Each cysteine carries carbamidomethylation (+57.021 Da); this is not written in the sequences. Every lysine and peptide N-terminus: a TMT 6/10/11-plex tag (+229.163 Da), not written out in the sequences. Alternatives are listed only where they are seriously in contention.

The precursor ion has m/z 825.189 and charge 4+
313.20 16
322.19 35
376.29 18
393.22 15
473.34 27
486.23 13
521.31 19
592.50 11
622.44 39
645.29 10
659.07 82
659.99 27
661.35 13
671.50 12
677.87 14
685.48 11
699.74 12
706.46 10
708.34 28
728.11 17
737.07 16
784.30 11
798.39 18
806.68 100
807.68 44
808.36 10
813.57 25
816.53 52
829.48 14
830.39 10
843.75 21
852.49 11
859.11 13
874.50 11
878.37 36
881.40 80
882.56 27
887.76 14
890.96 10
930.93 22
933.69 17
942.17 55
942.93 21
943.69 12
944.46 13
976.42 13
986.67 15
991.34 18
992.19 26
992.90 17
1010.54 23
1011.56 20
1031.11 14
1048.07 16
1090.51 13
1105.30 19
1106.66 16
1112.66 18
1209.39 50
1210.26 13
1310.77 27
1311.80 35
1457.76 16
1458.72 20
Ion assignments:
b_10(2+) 659.07
y_5 671.50
y_6 784.30
b_6 829.48
b_6 13C 830.39
b_13(2+) 852.49
y_12(2+) 878.37
y_7 881.40
y_7 13C 882.56
y_13(2+) 942.17
b_7 976.42
y_15(2+) 1048.07
y_16(2+) 1105.30
b_17(2+) 1209.39
Top candidate: GDLENAFLNLVQCIQN[Deamidated]KPLYFADR - 75%; GDLENAFLNLVQCIQ[Deamidated]NKPLYFADR - 20%
Protein's organism: Homo sapiens

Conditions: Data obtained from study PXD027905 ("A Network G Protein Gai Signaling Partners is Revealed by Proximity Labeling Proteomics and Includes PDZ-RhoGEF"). The material is from Homo sapiens. The peptides come from proteins digested with trypsin. Instrument: Orbitrap Fusion; fragmentation: CID. The fragment scans are low resolution (about ±0.5 m/z).